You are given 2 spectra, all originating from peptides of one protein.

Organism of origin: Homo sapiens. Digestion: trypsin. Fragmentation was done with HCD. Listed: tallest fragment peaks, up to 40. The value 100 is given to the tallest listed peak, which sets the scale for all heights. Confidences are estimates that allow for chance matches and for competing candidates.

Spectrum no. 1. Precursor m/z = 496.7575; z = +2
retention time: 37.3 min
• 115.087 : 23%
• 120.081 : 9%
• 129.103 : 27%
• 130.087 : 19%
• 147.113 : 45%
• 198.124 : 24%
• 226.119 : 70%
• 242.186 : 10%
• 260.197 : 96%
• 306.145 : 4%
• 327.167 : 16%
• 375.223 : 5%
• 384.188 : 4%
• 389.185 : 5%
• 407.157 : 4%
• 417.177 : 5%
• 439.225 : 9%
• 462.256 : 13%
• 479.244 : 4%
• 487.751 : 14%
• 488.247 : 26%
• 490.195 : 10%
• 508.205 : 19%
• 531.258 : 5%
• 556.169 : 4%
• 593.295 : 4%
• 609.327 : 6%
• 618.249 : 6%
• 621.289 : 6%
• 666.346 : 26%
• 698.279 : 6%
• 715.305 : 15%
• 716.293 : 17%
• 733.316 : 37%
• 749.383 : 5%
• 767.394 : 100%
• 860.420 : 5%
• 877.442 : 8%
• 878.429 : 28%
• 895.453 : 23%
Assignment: PQTGFSDIK
Probability correct: 0.99
Alternatives: none
Peak annotations: immonium F = 120.081, y1-H2O = 129.103, y1-NH3 = 130.087, y1 = 147.113, a2 = 198.124, b2 = 226.119, y2-H2O = 242.186, y2 = 260.197, int TGF = 306.145, b3 = 327.167, y3 = 375.223, b4 = 384.188, int GFSD = 407.157, y8-H2O++ = 439.225, y4 = 462.256, parent-H2O++ = 487.751, parent-NH3++ = 488.247, b5 = 531.258, y5 = 609.327, y6 = 666.346, b7-H2O = 715.305, b7-NH3 = 716.293, b7 = 733.316, y7-H2O = 749.383, y7 = 767.394, y8-H2O = 877.442, y8-NH3 = 878.429, y8 = 895.453

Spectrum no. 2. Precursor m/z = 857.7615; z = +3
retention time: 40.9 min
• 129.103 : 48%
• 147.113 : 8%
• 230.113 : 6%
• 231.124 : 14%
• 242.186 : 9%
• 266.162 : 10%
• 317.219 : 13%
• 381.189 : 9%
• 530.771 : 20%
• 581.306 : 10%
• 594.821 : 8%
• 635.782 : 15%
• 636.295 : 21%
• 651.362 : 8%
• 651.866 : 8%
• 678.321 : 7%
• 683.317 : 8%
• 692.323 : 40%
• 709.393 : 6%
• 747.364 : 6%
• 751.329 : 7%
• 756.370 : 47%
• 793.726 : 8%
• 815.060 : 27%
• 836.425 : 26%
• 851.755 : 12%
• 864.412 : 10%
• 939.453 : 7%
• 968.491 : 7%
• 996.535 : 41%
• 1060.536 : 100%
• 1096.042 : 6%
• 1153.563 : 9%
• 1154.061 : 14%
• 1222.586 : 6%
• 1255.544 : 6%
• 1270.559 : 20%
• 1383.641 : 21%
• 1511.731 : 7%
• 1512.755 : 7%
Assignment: KHDSIKDDSEDLKPVIDGM(ox)DGIK
Probability correct: 0.99
Alternatives: none
Peak annotations: y1-H2O = 129.103, y1 = 147.113, y2-H2O = 242.186, b2 = 266.162, y3 = 317.219, b3 = 381.189, y10++ = 530.771, b5 = 581.306, y11++ = 594.821, b11++ = 635.782, y12++ = 651.362, y12++ 13C = 651.866, b12-H2O++ = 683.317, b12++ = 692.323, b6 = 709.393, b13-H2O++ = 747.364, y7 = 751.329, b13++ = 756.370, y22+++ = 815.060, parent-CH4SO+++ = 836.425, parent-H2O+++ = 851.755, y8 = 864.412, b8 = 939.453, b17++ = 968.491, y10-CH4SO = 996.535, y10 = 1060.536, y20++ = 1096.042, y21++ = 1153.563, y21++ 13C = 1154.061, b11 = 1270.559, b12 = 1383.641, b13 = 1511.731

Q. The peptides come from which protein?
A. Protein kinase C zeta type (PRKCZ, Q05513).

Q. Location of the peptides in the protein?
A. KHDSIKDDSEDLKPVIDGMDGIK (220-242), PQTGFSDIK (505-513).

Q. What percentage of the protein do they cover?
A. 32 of 592 residues covered (5%).